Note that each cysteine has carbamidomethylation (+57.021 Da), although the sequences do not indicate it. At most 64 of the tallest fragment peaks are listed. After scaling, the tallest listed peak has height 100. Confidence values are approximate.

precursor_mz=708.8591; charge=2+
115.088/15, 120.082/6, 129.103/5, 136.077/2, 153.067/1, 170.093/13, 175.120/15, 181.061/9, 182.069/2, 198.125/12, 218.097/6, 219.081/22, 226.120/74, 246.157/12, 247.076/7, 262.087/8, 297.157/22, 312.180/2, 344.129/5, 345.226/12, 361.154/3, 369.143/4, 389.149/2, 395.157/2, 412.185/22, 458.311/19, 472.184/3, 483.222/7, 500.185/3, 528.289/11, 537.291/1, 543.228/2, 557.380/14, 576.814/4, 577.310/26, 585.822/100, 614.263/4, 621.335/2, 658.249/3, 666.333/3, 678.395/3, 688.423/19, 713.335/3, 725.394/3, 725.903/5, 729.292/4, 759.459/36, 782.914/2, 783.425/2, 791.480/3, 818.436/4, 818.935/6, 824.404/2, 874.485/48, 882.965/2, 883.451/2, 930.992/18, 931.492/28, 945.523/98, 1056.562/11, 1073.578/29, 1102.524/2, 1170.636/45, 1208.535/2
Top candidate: N(deam)MPQADAMVLVAR
How sure: confident, 99%
Chemical formula: C59H101N17O19S2
Theoretical neutral mass: 1415.6901 Da
Error: +9.6 ppm
Residues the ladder does not order: N1-M2
Fragment matches:
175.120  y1
198.125  internal PQ-28
219.081  a2
226.120  internal PQ
246.157  y2
247.076  b2
297.157  internal PQA
344.129  b3
345.226  y3
389.149  internal ADAM
412.185  internal PQAD
458.311  y4
472.184  b4
483.222  internal PQADA
528.289  y10-18^2+
537.291  y10^2+
543.228  b5
557.380  y5
576.814  y11-18^2+
577.310  y11-17^2+
585.822  y11^2+
614.263  internal PQADAM
658.249  b6
688.423  y6
729.292  b7
759.459  y7
874.485  y8
945.523  y9
1056.562  y10-17
1073.578  y10
1170.636  y11

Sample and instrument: The material is from Homo sapiens. Protease: trypsin. The fragments were produced by HCD.